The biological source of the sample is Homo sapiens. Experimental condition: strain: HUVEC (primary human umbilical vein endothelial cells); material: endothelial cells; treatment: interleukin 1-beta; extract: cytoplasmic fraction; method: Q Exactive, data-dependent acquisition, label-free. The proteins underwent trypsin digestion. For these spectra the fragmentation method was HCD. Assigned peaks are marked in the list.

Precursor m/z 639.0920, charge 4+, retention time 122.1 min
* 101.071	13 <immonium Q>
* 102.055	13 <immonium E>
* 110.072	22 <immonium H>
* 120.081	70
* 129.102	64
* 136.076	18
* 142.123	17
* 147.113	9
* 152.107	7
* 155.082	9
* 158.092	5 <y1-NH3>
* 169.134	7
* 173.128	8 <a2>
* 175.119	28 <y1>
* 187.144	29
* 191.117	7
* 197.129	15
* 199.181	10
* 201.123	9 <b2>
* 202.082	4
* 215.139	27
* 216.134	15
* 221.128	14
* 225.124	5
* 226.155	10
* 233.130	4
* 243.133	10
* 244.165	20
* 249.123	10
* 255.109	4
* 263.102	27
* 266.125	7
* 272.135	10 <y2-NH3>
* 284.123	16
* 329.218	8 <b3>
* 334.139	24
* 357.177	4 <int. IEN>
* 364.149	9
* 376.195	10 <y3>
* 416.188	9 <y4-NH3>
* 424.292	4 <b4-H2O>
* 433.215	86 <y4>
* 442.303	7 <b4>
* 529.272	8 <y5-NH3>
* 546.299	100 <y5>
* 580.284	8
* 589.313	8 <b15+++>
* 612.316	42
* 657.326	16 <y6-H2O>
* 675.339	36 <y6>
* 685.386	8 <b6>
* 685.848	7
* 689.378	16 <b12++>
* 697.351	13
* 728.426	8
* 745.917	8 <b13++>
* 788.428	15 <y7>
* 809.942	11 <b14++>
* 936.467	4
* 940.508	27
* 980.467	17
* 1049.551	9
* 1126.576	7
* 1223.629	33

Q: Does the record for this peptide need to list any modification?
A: Reportable modification: yes; oxidation on M15.

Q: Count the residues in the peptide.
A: It has 22 residues.

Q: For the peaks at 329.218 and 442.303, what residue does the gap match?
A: Observed difference: 113.085. Matching residue: leucine or isoleucine (L/I). Residue mass: 113.084.

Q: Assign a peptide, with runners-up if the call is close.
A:
1. ISKIENLSNLHQLQM[Oxidation]LELGSNR [confident]

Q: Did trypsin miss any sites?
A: After K3; 1 in total.